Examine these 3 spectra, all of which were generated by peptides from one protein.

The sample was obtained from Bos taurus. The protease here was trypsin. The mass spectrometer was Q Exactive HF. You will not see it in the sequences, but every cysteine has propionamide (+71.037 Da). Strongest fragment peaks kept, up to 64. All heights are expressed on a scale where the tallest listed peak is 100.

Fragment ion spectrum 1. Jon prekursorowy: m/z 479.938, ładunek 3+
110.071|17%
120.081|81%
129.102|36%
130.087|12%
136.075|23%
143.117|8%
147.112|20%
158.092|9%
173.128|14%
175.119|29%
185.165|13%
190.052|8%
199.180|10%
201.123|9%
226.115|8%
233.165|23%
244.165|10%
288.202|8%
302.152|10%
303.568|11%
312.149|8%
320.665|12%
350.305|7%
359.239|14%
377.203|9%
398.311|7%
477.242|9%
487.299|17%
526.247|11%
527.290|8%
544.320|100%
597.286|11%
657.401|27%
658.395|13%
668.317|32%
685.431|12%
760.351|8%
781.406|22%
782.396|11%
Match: LM(ox)HQAALLGQALR - very strong
Peak identities: y5+ at 544.320, b6+ at 668.317, y1+ at 175.119, y6+ at 657.401, b7+ at 781.406, immonium H at 110.071, y4+ at 487.299, y3+ at 359.239, b5+ at 597.286, b4+ at 526.247, y1-NH3+ at 158.092, y5-NH3+ at 527.290, y2+ at 288.202

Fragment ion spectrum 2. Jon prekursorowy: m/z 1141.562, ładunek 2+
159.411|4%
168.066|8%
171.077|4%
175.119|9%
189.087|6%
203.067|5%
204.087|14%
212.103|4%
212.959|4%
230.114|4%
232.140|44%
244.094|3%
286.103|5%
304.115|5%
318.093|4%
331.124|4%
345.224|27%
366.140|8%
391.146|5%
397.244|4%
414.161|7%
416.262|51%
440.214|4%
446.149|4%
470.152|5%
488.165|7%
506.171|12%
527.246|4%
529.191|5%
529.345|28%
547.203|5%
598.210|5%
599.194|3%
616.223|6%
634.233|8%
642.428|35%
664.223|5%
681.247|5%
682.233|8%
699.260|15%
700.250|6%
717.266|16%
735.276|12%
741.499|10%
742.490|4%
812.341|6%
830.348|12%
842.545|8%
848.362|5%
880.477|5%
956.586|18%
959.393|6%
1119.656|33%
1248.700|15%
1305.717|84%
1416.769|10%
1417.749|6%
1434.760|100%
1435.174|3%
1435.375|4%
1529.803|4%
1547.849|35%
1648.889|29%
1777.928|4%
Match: STDSDQTIEGEYNTVLLAIGR - very strong
Peak identities: y13+ at 1434.760, y12+ at 1305.717, y4+ at 416.262, y2+ at 232.140, y14+ at 1547.849, y6+ at 642.428, y10+ at 1119.656, y15+ at 1648.889, y5+ at 529.345, y3+ at 345.224, y9+ at 956.586, b7-H2O+ at 717.266, y11+ at 1248.700, b8-H2O+ at 830.348, b7+ at 735.276, b5+ at 506.171, y7+ at 741.499, y1+ at 175.119, y8+ at 842.545, b6+ at 634.233, b5-H2O+ at 488.165, b6-H2O+ at 616.223, b9-H2O+ at 959.393, b2+ at 189.087, b3-H2O+ at 286.103, int(DS) at 203.067, b3+ at 304.115, b8+ at 848.362, b4+ at 391.146, int(QT) at 230.114, int(SDQ) at 331.124, b2-H2O+ at 171.077, int(QT-H2O) at 212.103, int(DSDQ) at 446.149, int(DSD) at 318.093, int(DQ) at 244.094

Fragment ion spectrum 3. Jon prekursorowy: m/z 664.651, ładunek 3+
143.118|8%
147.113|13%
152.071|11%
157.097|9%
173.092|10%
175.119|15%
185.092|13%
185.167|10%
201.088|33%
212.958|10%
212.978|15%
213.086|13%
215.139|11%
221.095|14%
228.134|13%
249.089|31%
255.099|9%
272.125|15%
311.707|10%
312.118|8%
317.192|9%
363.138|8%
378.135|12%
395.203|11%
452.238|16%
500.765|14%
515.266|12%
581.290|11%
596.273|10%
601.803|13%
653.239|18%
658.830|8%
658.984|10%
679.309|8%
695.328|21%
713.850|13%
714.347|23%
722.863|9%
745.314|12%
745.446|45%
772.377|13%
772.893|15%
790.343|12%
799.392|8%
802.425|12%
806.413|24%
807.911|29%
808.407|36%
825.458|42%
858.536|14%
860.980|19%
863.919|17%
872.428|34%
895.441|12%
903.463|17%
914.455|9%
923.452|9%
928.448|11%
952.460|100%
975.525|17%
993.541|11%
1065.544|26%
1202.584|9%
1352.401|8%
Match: M(ox)TEAVQNHIGSLNWGYR - very strong
Peak identities: y8+ at 952.460, y6+ at 808.407, y15++ at 872.428, int(EA) at 201.088, b2+ at 249.089, y14++ at 807.911, y9+ at 1065.544, y12-NH3++ at 714.347, y5+ at 695.328, y15-NH3++ at 863.919, y1+ at 175.119, a2+ at 221.095, b2-CH4SO+ at 185.092, y13++ at 772.377, int(VQ) at 228.134, y12-H2O++ at 713.850, y10++ at 601.803, y7+ at 895.441, b7+ at 790.343, b3+ at 378.135, y3+ at 395.203, y4+ at 581.290, prec-NH3+++ at 658.984, int(EA-CO) at 173.092, y16-NH3++ at 914.455, y10+ at 1202.584, y12++ at 722.863, y14-NH3++ at 799.392, y11++ at 658.830

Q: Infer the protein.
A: Thioredoxin reductase 1, cytoplasmic (TXNRD1, O62768).

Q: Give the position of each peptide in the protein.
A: LMHQAALLGQALR (69-81), MTEAVQNHIGSLNWGYR (101-117), STDSDQTIEGEYNTVLLAIGR (273-293).

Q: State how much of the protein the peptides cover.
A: The protein has 499 residues and they cover 51 of them (10%).